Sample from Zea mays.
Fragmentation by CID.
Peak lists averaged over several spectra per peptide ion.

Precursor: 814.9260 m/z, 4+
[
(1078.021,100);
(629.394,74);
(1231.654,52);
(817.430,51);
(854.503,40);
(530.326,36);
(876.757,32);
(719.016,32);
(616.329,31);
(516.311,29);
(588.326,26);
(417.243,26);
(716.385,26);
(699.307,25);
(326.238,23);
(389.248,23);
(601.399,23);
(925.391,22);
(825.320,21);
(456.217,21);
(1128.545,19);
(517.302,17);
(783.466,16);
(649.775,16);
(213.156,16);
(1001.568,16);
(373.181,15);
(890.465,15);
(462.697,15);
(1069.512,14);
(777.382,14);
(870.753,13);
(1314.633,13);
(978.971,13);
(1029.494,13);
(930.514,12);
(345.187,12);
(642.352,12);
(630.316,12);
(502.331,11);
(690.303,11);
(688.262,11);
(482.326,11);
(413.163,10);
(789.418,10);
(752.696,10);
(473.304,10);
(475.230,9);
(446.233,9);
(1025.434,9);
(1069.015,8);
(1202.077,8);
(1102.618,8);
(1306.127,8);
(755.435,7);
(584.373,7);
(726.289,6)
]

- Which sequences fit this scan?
  - VILFGVPGAFTPTC(+57.02)SNQHVPGFITQAEQLK, probability 99%

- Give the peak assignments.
  213.156 b2, 326.238 b3, 373.181 int(PGAF), 417.243 int(LFGV), 473.304 b4, 502.331 a5, 530.326 b5, 588.326 y5, 601.399 a6, 616.329 y11++, 629.394 b6, 688.262 int(PTC(+57.02)SNQ), 716.385 y6, 719.016 y19+++, 752.696 y20+++, 783.466 b8, 789.418 y14-H2O++, 817.430 y7, 854.503 b9, 876.757 y24+++, 930.514 y8, 978.971 y17++, 1001.568 b10, 1029.494 y18++, 1069.015 y19-H2O++, 1069.512 y19-NH3++, 1078.021 y19++, 1102.618 b11, 1128.545 y20++, 1202.077 y21++, 1231.654 y11, 1306.127 y24-NH3++, 1314.633 y24++

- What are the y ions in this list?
  y5, y6, y7, y8, y11, y17, y18, y19, y20, y21 and y24.